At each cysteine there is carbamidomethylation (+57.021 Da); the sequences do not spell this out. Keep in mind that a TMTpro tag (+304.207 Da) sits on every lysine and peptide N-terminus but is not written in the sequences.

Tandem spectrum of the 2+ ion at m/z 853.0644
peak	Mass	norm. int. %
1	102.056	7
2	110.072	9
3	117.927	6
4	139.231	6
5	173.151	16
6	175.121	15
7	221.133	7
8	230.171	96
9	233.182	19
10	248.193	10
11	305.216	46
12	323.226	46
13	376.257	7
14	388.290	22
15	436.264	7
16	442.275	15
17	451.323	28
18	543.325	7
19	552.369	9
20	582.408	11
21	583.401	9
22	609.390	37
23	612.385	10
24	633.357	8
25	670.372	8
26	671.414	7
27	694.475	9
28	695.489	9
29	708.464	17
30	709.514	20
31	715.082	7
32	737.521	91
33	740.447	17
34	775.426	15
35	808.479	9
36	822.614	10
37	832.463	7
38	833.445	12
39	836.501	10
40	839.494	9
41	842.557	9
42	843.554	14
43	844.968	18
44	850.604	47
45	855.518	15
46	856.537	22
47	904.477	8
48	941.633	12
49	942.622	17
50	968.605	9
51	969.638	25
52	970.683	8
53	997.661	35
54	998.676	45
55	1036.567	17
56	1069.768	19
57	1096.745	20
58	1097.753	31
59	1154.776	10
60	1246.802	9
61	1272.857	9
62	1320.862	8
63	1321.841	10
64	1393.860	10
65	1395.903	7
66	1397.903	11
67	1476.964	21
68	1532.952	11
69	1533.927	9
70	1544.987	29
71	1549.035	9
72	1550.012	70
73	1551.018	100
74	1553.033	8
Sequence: KIFVGTK
Match confidence: 99%
Theoretical neutral mass: 1704.1120 Da
Mass error: +1.3 ppm
Cleavages seen: 6 of 6
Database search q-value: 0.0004
Protein match: Small ribosomal subunit protein eS4 (Rps4x, P62702)
Protein's organism: Mus musculus
Assigned peaks: 305.22 (whole tag), 451.32 (y1+), 552.37 (y2+), 609.39 (y3+), 708.46 (y4+), 709.51 (a1+), 737.52 (b1+), 822.61 (a2+), 850.60 (b2+), 855.52 (y5+), 968.61 (y6+), 997.66 (b3+), 1096.75 (b4+)

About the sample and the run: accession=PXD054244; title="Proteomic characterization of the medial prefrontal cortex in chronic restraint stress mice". Sample: Mus musculus. Sample conditions: material: medial prefrontal cortex. The peptides result from digestion with trypsin. Instrument used: Orbitrap Fusion Lumos.